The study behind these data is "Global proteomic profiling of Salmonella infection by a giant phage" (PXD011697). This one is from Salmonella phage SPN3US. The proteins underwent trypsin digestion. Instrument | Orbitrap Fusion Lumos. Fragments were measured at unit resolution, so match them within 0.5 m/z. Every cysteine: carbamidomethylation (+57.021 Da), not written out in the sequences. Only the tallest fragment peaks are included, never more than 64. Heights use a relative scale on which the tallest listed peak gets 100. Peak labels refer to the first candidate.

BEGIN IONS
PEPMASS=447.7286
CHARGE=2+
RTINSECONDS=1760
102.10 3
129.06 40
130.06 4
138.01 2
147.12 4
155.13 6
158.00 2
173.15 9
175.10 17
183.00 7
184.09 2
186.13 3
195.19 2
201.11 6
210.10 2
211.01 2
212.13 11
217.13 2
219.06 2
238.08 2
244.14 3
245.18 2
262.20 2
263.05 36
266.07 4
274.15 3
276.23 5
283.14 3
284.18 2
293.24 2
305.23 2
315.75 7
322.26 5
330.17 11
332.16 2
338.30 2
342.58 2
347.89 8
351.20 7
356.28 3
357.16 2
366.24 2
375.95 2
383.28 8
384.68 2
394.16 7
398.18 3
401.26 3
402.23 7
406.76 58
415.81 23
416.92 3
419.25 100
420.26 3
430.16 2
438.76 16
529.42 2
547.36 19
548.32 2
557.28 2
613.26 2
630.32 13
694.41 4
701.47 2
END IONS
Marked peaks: 175.10 -> y1 | 322.26 -> y2 | 419.25 -> y3 | 547.36 -> y4 | 274.15 -> y4(2+) | 694.41 -> y5 | 347.89 -> y5(2+) | 201.11 -> b2 | 401.26 -> y3-H2O | 402.23 -> y3-NH3 | 183.00 -> b2-H2O | 330.17 -> b3-H2O | 102.10 -> a1 | 173.15 -> a2 | 438.76 -> precursor-H2O(2+) | 420.26 -> y3+i | 548.32 -> y4+i
Best candidate: EAM[+15.9949]KPFR - confident
Chemical formula: C39H63N11O11S
Monoisotopic mass: 893.4429 Da
Error: -0.3 ppm
Share of listed intensity explained: 43%
Bonds covered: 5 of 6
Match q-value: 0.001
Taxon: Salmonella phage
Observed mass: 893.443 Da
Residues whose order the peaks leave open: E1-A2